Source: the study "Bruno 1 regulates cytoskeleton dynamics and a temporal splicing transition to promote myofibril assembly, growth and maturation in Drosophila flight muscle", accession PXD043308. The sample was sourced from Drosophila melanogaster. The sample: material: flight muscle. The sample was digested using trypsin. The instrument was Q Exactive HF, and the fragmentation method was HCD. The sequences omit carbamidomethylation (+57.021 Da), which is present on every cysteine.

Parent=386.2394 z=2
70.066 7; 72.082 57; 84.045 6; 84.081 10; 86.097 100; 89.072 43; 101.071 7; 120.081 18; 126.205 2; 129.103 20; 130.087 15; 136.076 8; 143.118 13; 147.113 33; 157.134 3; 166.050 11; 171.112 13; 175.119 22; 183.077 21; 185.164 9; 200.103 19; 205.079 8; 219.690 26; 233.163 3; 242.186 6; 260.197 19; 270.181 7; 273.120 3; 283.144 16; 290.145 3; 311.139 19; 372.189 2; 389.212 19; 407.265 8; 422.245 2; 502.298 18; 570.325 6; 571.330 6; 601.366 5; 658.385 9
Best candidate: LGVIVDR
Estimated confidence: 0.99
Also possible: nothing close
Modifications: none
Molecular formula: C34H62N10O10
Theoretical neutral mass: 770.4650 Da
Explained intensity: 45%
Bonds covered: 6 of 6
From protein: Reticulocalbin-3 (scf, Q9W0H8)
Location: 81-87
Species: Drosophila melanogaster
Precursor neutral mass: 770.464 Da
Order taken from the database: none
Explained peaks: 72.082 [immonium V], 86.097 [immonium L/I], 143.118 [a2], 171.112 [b2], 175.119 [y1], 242.186 [a3], 270.181 [b3], 273.120 [y2-NH3], 290.145 [y2], 372.189 [y3-NH3], 389.212 [y3], 502.298 [y4], 601.366 [y5], 658.385 [y6]